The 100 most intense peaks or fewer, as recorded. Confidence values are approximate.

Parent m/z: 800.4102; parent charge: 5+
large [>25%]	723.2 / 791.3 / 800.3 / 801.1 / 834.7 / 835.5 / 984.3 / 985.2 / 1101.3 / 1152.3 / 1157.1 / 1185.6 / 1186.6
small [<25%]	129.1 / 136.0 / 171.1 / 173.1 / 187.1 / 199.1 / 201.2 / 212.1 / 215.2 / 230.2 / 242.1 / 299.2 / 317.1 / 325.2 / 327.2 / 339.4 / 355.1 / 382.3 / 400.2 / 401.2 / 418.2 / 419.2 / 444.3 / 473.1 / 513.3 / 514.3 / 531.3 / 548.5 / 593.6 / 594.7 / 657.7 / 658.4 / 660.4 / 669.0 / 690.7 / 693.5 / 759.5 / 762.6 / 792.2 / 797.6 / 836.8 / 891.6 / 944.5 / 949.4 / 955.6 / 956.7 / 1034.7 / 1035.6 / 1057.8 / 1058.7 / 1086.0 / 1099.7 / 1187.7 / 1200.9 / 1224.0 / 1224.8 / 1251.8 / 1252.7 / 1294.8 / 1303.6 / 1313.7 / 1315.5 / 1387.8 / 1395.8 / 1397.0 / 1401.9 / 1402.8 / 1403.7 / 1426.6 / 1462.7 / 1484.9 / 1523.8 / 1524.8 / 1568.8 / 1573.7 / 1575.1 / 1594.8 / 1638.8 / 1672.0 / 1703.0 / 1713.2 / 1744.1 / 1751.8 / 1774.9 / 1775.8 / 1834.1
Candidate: STQTILGQQRPSLSQATSFGELSGPLKPGSPYCHPTAR
Chance of being right: 0.99
Chemical formula: C173H277N51O56S
Calculated monoisotopic mass: 3997.0116 Da
Precursor mass error: +0.8 ppm
Intensity explained: 34%
Cleavages seen: 14 of 37
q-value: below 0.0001
From protein: Genetic suppressor element 1 (Gse1, Q3U3C9)
Taxon: Mus musculus
Precursor neutral mass: 3997.015 Da
Stretches of unproven order: S1-Q3, L6-L13, S14-T17, E21-G24, P28-S30, P31-H34, P35-R38
Peak assignments: 136.0 is Imm-Y, 171.1 is b2-H2O, 299.2 is b3-H2O, 317.1 is b3, 400.2 is b4-H2O, 418.2 is b4, 419.2 is b4+i, 444.3 is y4, 473.1 is y8^2, 513.3 is b5-H2O, 531.3 is b5, 593.6 is y11^2, 657.7 is y12^2, 762.6 is y14^2, 834.7 is y24^3 or y16^2, 944.5 is y8, 955.6 is y18^2, 984.3 is y19^2, 1057.8 is y20^2, 1101.3 is y21^2, 1185.6 is y11, 1294.8 is y25^2, 1313.7 is y12, 1426.6 is y13, 1523.8 is y14

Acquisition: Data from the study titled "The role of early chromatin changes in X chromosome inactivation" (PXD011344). Species: Mus musculus. Sample conditions: strain: TX1072 female embryonic stem cell line or derived clone; material: embryonic stem cell nuclear extract; extract: anti-FLAG immunoprecipitation, on-bead digest. Peptides were produced with trypsin as the protease. Instrument used: Orbitrap Fusion. Fragmentation used: HCD. Fragments were measured at unit resolution, so match them within 0.5 m/z.